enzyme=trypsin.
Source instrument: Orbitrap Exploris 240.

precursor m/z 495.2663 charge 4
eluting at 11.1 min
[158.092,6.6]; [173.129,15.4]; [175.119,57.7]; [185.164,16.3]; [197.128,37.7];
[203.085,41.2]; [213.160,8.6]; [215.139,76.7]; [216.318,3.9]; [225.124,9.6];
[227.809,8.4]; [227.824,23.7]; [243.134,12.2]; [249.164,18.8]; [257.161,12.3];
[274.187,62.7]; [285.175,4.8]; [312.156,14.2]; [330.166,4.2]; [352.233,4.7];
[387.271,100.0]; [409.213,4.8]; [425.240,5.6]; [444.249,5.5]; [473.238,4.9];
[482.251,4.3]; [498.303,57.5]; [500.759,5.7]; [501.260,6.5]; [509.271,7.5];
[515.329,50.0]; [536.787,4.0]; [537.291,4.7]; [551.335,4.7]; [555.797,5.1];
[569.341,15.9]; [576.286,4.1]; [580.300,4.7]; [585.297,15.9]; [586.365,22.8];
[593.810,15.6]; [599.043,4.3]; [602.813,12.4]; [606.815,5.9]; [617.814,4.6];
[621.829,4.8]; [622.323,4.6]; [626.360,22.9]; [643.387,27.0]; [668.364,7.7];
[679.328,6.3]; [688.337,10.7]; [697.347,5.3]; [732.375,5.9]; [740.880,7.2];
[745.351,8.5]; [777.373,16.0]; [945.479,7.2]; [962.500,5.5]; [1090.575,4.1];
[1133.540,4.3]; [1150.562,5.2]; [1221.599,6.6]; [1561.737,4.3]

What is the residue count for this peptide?
17 residues long.

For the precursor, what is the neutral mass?
Computed: 1977.036 Da. Method: (m/z − 1.00728) × 4.

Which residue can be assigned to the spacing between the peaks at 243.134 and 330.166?
Gap of 87.032 observed, consistent with residue mass 87.032 for serine (S).

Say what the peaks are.
158.09 (y(1)-NH3); 175.12 (y(1)); 185.16 (LV-CO internal); 213.16 (LV internal); 215.14 (a(2)); 225.12 (b(2)-H2O); 243.13 (b(2)); 257.16 (y(2)-NH3); 274.19 (y(2)); 285.18 (y(5)-NH3²⁺); 312.16 (b(3)-H2O); 330.17 (b(3)); 387.27 (y(3)); 425.24 (b(4)-H2O); 498.30 (y(4)-NH3); 515.33 (y(4)); 536.79 (b(9)-H2O²⁺); 537.29 (b(9)-H2O²⁺ M+1); 569.34 (y(5)-NH3); 586.37 (y(5)); 593.81 (b(10)-H2O²⁺); 602.81 (b(10)²⁺); 626.36 (y(6)-NH3); 643.39 (y(6)); 668.36 (b(6)-H2O); 688.34 (b(12)-NH3²⁺); 1090.58 (b(9))

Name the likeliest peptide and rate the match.
EISLKDKFENMGAQLVR (99%)

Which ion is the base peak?
That's y(3) at m/z 387.271, in other words the last 3 residues (LVR), charge 1+.

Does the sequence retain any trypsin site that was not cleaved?
The missed-cleavage count is 2, with no cut after K5 and K7.

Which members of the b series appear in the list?
b2, b3, b9 and b10.

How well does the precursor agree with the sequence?
That is an error of +0.4 ppm, since the calculated m/z is 495.2661.